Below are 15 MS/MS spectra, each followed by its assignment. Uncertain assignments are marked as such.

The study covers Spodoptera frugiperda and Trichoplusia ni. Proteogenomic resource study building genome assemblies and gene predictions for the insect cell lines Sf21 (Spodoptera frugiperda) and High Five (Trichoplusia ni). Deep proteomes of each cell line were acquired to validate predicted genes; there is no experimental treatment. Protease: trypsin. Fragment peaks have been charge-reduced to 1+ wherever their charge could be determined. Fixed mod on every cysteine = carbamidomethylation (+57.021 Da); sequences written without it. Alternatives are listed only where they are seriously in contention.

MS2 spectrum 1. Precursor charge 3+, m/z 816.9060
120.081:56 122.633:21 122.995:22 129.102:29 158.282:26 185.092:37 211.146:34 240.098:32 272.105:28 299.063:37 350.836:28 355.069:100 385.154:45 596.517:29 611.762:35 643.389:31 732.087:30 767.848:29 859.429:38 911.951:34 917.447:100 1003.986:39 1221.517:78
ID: unassigned
Precursor neutral mass: 2447.696 Da

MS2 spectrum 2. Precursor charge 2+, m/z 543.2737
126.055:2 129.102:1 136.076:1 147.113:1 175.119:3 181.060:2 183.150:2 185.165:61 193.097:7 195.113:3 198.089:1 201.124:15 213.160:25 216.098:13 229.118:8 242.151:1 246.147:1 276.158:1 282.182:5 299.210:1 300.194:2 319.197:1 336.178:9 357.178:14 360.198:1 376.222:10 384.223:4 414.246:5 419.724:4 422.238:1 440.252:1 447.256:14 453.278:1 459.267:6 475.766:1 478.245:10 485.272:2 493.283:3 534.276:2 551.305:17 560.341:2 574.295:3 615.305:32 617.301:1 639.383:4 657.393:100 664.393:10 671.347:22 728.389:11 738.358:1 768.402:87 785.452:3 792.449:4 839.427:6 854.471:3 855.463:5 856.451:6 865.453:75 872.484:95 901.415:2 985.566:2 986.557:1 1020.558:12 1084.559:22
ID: GYPPPDVGAGR
Probability correct: 95%
Next best: none
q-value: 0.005; Precursor neutral mass: 1084.533 Da; Order not shown by the fragments: G1-Y2, G8-G10
Peak assignments: y1 +R = 175.119, y4 +GAG = 360.198, y5 +V = 459.267, y6 +D = 574.295, y7 +P = 671.347, y7^2+ = 336.178, y8 +P = 768.402, y9 +P = 865.453, a2 = 193.097, immonium Y = 136.076

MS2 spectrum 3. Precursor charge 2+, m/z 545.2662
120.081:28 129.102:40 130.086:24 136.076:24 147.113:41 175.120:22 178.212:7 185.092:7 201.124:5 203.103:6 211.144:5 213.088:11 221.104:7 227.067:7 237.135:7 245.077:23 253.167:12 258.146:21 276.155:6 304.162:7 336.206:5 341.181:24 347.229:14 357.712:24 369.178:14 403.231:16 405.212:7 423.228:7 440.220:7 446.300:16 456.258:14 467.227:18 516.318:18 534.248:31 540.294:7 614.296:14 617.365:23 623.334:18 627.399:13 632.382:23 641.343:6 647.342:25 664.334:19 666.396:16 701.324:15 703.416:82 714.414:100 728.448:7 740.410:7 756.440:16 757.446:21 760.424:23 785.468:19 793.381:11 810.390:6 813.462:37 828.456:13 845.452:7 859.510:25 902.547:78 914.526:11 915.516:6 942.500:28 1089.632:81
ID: EDMPTILDR
Probability correct: 95%
Next best: none
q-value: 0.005; Precursor neutral mass: 1088.518 Da; Order not shown by the fragments: E1-D2, L7-D8
Peak assignments: y1 +R = 175.120, y3 +LD = 403.231, y4 +I = 516.318, y5 +T = 617.365, y6 +P = 714.414, y6^2+ = 357.712, y7 +M = 845.452, y7^2+ = 423.228, b2 +ED = 245.077, b2-H2O = 227.067

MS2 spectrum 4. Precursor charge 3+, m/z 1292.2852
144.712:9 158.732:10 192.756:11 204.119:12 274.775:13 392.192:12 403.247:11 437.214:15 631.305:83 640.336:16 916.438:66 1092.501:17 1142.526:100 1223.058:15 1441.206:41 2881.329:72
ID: SNDPASVPLLPPGANPPYPSNPYASASAPEPSTPGSDQK
Probability correct: 60%
Next best: none
Precursor neutral mass: 3873.834 Da
Peak assignments: y6 = 631.305, y9 +PST = 916.438, y11 +PE = 1142.526, y24^2+ = 1223.058, y29 = 2881.329, int(PPGAN) = 437.214

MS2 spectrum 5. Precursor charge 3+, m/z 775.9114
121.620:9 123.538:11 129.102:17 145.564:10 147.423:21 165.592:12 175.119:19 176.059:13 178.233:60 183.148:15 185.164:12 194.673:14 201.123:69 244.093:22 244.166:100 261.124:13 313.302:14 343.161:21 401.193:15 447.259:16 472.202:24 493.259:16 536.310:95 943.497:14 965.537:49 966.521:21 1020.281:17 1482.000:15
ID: none found
Precursor neutral mass: 2324.712 Da

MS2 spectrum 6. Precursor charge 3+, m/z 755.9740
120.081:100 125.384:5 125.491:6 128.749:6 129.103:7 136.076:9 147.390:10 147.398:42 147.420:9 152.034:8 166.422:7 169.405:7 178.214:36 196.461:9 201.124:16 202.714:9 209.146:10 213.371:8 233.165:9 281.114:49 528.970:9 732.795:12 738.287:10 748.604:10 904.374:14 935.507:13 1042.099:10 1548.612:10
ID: KDTDSYYQRM(+15.99)QCDHCSR
Probability correct: 40%
Next best: none
Precursor neutral mass: 2264.900 Da
Peak assignments: immonium Y = 136.076

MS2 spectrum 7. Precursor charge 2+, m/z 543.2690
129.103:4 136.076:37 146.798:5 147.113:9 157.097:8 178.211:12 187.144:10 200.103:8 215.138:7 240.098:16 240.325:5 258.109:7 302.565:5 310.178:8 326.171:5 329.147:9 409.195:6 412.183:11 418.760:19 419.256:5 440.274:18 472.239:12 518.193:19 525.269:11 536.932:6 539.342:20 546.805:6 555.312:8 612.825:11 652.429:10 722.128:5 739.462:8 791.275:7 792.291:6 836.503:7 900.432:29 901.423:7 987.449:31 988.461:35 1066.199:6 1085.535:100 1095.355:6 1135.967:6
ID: no peptide assigned
Precursor neutral mass: 1084.523 Da

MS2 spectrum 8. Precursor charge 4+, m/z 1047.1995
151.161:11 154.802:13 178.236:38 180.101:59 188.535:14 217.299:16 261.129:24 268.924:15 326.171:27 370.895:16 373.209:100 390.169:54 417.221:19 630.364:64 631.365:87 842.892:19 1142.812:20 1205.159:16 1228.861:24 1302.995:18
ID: LM(+15.99)ELANAESQHADMDQDKDDDDADYYRQEVGVEPEK
Probability correct: 60%
Next best: none
Precursor neutral mass: 4184.769 Da
Peak assignments: y3 +PEK = 373.209, b2 +LM(+15.99) = 261.129, b3 +E = 390.169, b32^3+ = 1228.861, b3-CH4SO = 326.171

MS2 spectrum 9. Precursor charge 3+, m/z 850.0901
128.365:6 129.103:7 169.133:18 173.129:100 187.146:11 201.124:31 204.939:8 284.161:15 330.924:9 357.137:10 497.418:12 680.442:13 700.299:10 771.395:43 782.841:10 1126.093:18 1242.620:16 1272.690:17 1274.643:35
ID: no confident match
Precursor neutral mass: 2547.248 Da

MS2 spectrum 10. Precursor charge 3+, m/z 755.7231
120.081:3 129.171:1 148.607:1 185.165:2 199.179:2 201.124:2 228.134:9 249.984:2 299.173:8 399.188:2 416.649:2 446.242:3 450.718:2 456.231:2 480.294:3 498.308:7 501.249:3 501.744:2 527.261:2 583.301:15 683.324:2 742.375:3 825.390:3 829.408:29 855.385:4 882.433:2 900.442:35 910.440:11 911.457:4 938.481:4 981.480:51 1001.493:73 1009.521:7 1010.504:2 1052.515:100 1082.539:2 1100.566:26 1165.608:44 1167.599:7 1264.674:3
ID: no peptide assigned
Precursor neutral mass: 2264.147 Da

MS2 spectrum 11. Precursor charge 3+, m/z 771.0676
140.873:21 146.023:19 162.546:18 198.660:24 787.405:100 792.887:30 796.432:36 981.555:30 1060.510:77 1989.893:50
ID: GPTDILQALAATVGTDPTAAHYK
Probability correct: 60%
Next best: none
Precursor neutral mass: 2310.181 Da
Peak assignments: y7 = 787.405, y10 +GTD = 1060.510, b8 = 796.432

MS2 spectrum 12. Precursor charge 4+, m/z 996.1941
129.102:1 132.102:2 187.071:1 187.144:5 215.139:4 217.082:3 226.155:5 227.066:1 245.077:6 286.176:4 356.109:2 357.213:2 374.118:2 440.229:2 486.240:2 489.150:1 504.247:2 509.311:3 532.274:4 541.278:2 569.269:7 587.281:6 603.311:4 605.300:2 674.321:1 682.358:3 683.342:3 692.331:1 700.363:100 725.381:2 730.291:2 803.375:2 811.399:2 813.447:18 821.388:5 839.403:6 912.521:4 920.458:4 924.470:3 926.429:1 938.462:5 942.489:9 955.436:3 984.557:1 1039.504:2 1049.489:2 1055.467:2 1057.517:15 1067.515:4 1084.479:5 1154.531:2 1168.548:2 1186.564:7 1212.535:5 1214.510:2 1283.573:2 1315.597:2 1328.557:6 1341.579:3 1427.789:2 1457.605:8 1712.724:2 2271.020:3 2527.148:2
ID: TLAAM(+15.99)TSFVESDGEGAEPKPSVSEDDEEDELPARDEL
Probability correct: 99%
Next best: none
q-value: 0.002; Precursor neutral mass: 3980.747 Da; Order not shown by the fragments: T1-L2, D12-E14, G15-E17, P18-D26, R34-E36
Peak assignments: y1 +L = 132.102, y4 +RDE = 532.274, y5 +A = 603.311, y6 +P = 700.363, y7 +L = 813.447, y8 +E = 942.489, y9 +D = 1057.517, y10 +E = 1186.564, y11 +E = 1315.597, y23 = 2527.148, b2 +TL = 215.139, b3 +A = 286.176, b4 +A = 357.213, b5 +M(+15.99) = 504.247, b6 +T = 605.300, b7 +S = 692.331, b8 +F = 839.403, b9 +V = 938.462, b10 +E = 1067.515, b11 +S = 1154.531, b17 = 1712.724, y6-H2O = 682.358, y6-NH3 = 683.342, y8-H2O = 924.470, y9-H2O = 1039.504, y10-H2O = 1168.548, b5-H2O = 486.240, b6-H2O = 587.281, b7-H2O = 674.321, b8-H2O = 821.388, b9-H2O = 920.458, b10-H2O = 1049.489, a2 = 187.144, a8 = 811.399, int(GE) = 187.071, int(ES) = 217.082, int(PK) = 226.155, int(ED-H2O) = 227.066, int(ED) = 245.077, int(DEE-H2O) = 356.109, int(DEE) = 374.118, int(EDDE) = 489.150, int(PKPSV) = 509.311, int(PARDE) = 569.269

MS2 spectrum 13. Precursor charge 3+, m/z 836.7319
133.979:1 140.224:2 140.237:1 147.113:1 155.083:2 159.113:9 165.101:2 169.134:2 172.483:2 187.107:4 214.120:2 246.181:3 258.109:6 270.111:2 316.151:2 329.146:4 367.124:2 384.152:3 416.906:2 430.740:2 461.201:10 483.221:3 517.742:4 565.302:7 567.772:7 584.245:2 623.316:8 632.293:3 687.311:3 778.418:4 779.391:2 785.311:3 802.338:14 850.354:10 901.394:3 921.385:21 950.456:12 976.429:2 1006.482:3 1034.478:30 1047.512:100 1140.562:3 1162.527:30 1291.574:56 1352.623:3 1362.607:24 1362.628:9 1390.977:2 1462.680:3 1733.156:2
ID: SVEMHHEALQEAVPGDNVGFNVK as its M+1 isotope
Probability correct: 90%
Next best: none
Precursor neutral mass: 2507.174 Da (M+1 peak); Order not shown by the fragments: S1-V2, M4-H5, H6-E7, V13-N21
Peak assignments: y1 +K = 147.113, y2 +V = 246.181, b2 +SV = 187.107, b3 +E = 316.151, b5 +MH = 584.245, b7 +HE = 850.354, b8 +A = 921.385, b8^2+ = 461.201, b9 +L = 1034.478, b9^2+ = 517.742, b10 +Q = 1162.527, b11 +E = 1291.574, b12 +A = 1362.607, a2 = 159.113, a9 = 1006.482, int(PG) = 155.083, int(NV) = 214.120, int(QE) = 258.109, int(PGD) = 270.111, int(QEA) = 329.146, int(PGDN) = 384.152, int(PGDNV) = 483.221

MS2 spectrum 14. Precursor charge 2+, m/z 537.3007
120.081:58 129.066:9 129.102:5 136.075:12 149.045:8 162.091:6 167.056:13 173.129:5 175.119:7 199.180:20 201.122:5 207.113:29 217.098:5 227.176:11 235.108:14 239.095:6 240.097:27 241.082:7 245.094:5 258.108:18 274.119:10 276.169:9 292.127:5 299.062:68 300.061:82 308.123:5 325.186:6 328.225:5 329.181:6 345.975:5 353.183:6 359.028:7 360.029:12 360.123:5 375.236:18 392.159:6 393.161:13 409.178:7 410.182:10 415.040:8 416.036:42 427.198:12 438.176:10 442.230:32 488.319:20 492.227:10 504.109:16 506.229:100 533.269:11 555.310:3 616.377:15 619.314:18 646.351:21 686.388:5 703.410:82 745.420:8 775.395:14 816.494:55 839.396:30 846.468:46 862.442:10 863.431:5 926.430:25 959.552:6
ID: EQISQIVTR
Probability correct: 99%
Next best: none
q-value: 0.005; Precursor neutral mass: 1072.587 Da; Order not shown by the fragments: E1-Q2
Peak assignments: y1 +R = 175.119, y2 +T = 276.169, y3 +V = 375.236, y4 +I = 488.319, y5 +Q = 616.377, y6 +S = 703.410, y7 +I = 816.494, b2 +EQ = 258.108, y6-NH3 = 686.388, b2-H2O = 240.097, b2-NH3 = 241.082, b3-H2O = 353.183, int(QIS) = 329.181

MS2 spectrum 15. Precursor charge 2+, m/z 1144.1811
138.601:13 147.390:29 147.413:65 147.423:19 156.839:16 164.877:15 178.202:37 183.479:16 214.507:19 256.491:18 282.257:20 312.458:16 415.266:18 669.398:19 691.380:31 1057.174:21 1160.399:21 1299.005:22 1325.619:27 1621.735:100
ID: unknown
Precursor neutral mass: 2286.348 Da